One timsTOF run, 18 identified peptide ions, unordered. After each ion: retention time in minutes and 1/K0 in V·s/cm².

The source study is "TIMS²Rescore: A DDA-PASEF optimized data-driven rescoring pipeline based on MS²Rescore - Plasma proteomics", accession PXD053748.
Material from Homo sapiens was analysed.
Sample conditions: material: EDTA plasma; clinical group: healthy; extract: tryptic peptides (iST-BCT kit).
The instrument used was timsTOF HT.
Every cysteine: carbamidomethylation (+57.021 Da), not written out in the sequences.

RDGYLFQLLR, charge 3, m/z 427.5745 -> 1/K0 0.741, RT 29.4 min
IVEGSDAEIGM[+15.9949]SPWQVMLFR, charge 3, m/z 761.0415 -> 1/K0 0.934, RT 32.6 min
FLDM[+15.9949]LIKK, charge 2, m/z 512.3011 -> 1/K0 0.867, RT 23.0 min
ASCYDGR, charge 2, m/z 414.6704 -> 1/K0 0.741, RT 7.3 min
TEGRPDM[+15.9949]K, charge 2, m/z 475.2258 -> 1/K0 0.783, RT 2.4 min
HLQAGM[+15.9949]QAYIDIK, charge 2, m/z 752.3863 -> 1/K0 1.023, RT 19.4 min
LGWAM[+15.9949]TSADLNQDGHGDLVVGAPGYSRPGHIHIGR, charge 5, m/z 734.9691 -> 1/K0 0.983, RT 24.8 min
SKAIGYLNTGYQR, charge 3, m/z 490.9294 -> 1/K0 0.791, RT 17.5 min
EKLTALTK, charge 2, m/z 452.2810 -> 1/K0 0.778, RT 13.2 min
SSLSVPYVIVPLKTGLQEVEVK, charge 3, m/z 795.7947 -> 1/K0 0.962, RT 31.8 min
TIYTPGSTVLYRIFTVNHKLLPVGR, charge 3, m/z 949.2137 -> 1/K0 1.126, RT 31.5 min
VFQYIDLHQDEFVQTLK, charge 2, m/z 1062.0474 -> 1/K0 1.232, RT 29.9 min
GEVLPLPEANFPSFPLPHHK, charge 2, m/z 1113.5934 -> 1/K0 1.251, RT 31.2 min
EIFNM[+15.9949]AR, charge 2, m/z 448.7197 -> 1/K0 0.794, RT 15.7 min
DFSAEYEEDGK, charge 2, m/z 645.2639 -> 1/K0 0.901, RT 16.8 min
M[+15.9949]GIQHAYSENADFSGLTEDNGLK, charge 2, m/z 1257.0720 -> 1/K0 1.259, RT 23.3 min
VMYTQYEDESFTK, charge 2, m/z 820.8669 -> 1/K0 1.047, RT 21.7 min
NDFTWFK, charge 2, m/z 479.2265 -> 1/K0 0.784, RT 27.4 min